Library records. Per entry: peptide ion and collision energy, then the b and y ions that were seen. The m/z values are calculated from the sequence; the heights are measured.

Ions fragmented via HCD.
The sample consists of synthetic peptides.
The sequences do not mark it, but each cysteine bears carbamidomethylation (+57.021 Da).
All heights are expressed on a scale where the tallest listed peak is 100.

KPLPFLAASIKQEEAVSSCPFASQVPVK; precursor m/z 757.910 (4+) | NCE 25
147.1128, 10 <y1>
226.1550, 4 <b2>
339.2391, 8 <b3>
343.2340, 30 <y3>
442.3024, 6 <y4>
486.7793, 63 <y9^2>
518.2960, 5 <b14^3>
541.9750, 5 <b15^3>
566.7946, 10 <y10^2>
570.3610, 5 <y5>
574.9978, 8 <b16^3>
604.0085, 13 <b17^3>
657.3930, 21 <y6>
664.3350, 3 <y18^3>
686.3627, 4 <b19^3>
696.4443, 3 <b6>
712.4190, 4 <b13^2>
728.4301, 31 <y7>
738.8794, 3 <y14^2>
767.4814, 3 <b7>
776.9403, 19 <b14^2>
778.3984, 4 <y22^3>
791.4155, 3 <b22^3>
812.4589, 65 <b15^2>
820.4261, 3 <b23^3>
838.5186, 3 <b8>
861.9931, 44 <b16^2>
875.4985, 13 <y8>
905.5091, 16 <b17^2>
949.0251, 9 <b18^2>
961.5089, 8 <b27^3>
972.5513, 100 <y9>
995.9988, 3 <y18^2>
1029.0404, 21 <b19^2>
1038.6346, 8 <b10>
1132.5819, 6 <y10>
1219.6140, 5 <y11>
1306.6460, 5 <y12>

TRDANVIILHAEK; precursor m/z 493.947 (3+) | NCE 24
147.1128, 11 <y1>
276.1554, 2 <y2>
279.6352, 6 <b5^2>
299.1714, 6 <y5^2>
329.1694, 22 <b6^2>
347.1925, 7 <y3>
355.7134, 12 <y6^2>
385.7114, 14 <b7^2>
412.2554, 16 <y7^2>
442.2534, 5 <b8^2>
461.7896, 7 <y8^2>
484.2514, 27 <y4>
498.7955, 3 <b9^2>
558.2631, 37 <b5>
597.3355, 41 <y5>
602.8435, 7 <b11^2>
657.3315, 100 <b6>
667.3647, 11 <b12^2>
710.4196, 93 <y6>
770.4155, 34 <b7>
823.5036, 22 <y7>
883.4996, 4 <b8>
996.5837, 4 <b9>

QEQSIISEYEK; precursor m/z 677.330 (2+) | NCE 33
147.1128, 100 <y1>
258.1085, 50 <b2>
276.1554, 30 <y2>
439.2187, 34 <y3>
568.2613, 39 <y4>
655.2933, 82 <y5>
768.3774, 93 <y6>
881.4615, 19 <y7>
968.4935, 36 <y8>
1096.5521, 23 <y9>

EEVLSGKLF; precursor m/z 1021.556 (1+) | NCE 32
166.0863, 1 <y1>
259.0925, 96 <b2>
279.1703, 11 <y2>
358.1609, 100 <b3>
407.2653, 23 <y3>
464.2867, 26 <y4>
471.2449, 21 <b4>
551.3188, 27 <y5>
558.2770, 12 <b5>
615.2985, 7 <b6>
664.4028, 11 <y6>
743.3934, 13 <b7>
763.4713, 6 <y7>
856.4775, 60 <b8>

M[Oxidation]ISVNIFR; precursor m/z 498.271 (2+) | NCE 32
175.1190, 8 <y1>
261.1267, 11 <b2>
275.1608, 1 <y4^2>
322.1874, 9 <y2>
348.1588, 5 <b3>
435.2714, 5 <y3>
549.3143, 19 <y4>
648.3828, 19 <y5>
674.3542, 1 <b6>
735.4148, 100 <y6>
848.4988, 9 <y7>

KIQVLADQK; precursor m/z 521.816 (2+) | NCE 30
147.1128, 28 <y1>
242.1863, 16 <b2>
275.1714, 77 <y2>
370.2449, 13 <b3>
390.1983, 19 <y3>
401.2269, 2 <y7^2>
461.2354, 26 <y4>
469.3133, 21 <b4>
574.3195, 39 <y5>
582.3973, 17 <b5>
653.4344, 14 <b6>
673.3879, 43 <y6>
768.4614, 100 <b7>
801.4465, 87 <y7>
896.5200, 16 <b8>
914.5306, 65 <y8>

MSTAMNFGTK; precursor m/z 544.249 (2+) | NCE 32
147.1128, 10 <y1>
219.0798, 36 <b2>
248.1605, 6 <y2>
305.1819, 21 <y3>
320.1275, 5 <b3>
349.1705, 1 <y6^2>
384.6891, 5 <y7^2>
391.1646, 4 <b4>
435.2129, 4 <y8^2>
452.2504, 29 <y4>
566.2933, 42 <y5>
697.3338, 86 <y6>
768.3709, 83 <y7>
869.4186, 92 <y8>
956.4506, 100 <y9>

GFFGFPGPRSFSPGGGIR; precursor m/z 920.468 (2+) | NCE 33
175.1190, 100 <y1>
205.0972, 52 <b2>
352.1656, 20 <b3>
409.1870, 66 <b4>
556.3202, 29 <y6>
642.8440, 75 <y13^2>
643.3522, 56 <y7>
790.4206, 11 <y8>
818.4232, 14 <y16^2>
877.4526, 42 <y9>
963.4835, 11 <b9>
1284.6160, 45 <b12>